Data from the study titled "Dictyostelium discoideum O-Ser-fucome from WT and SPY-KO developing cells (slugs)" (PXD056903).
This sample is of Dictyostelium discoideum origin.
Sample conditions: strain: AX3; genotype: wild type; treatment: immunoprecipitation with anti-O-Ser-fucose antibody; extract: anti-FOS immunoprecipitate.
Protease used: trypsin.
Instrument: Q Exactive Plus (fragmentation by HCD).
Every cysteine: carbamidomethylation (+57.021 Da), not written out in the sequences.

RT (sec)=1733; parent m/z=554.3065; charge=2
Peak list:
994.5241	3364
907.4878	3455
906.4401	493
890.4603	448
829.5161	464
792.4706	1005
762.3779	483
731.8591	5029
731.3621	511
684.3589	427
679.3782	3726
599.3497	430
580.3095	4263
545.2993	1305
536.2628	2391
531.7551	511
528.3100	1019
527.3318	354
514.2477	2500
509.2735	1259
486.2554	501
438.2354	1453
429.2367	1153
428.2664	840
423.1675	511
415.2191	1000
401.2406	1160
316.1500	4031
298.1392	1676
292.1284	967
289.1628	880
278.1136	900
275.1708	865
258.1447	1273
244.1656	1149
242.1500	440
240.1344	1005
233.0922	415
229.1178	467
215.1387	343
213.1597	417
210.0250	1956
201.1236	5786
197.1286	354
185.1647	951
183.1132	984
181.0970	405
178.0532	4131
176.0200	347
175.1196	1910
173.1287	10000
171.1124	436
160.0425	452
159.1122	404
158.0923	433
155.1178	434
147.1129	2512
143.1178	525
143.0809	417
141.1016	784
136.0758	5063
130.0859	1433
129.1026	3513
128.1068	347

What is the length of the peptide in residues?
Residues: 10.

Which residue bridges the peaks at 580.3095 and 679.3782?
The peaks are 99.0687 apart, matching valine (V) with residue mass 99.0684.

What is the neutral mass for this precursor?
The neutral mass is 1106.598 Da, from (m/z − 1.00728) × 2.

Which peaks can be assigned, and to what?
129.1026 is y1-H2O | 130.0859 is y1-NH3 | 136.0758 is Imm-Y | 143.0809 is int AA | 143.1178 is int VA-CO | 147.1129 is y1 | 171.1124 is int VA | 173.1287 is a2 | 183.1132 is b2-H2O | 185.1647 is int LV-CO | 201.1236 is b2 | 213.1597 is int LV | 229.1178 is int DL | 242.1500 is int VAA | 258.1447 is y2-NH3 | 275.1708 is y2 | 292.1284 is int YQ | 298.1392 is b3-H2O | 316.1500 is b3 | 401.2406 is a4 | 415.2191 is int SDLV | 429.2367 is b4 | 438.2354 is y3 | 509.2735 is y4 | 528.3100 is b5 | 545.2993 is parent-H2O²⁺ | 580.3095 is y5 | 599.3497 is b6 | 679.3782 is y6 | 792.4706 is y7 | 890.4603 is y8-NH3 | 907.4878 is y8 | 994.5241 is y9

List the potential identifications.
ISDLVAAYQK [0.99]

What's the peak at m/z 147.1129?
The m/z 147.1129 peak is y1, meaning the last residue (K), charge 1+.

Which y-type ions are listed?
y1, y2, y3, y4, y5, y6, y7, y8 and y9.

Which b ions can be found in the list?
b2, b3, b4, b5 and b6.

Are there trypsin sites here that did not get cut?
Zero.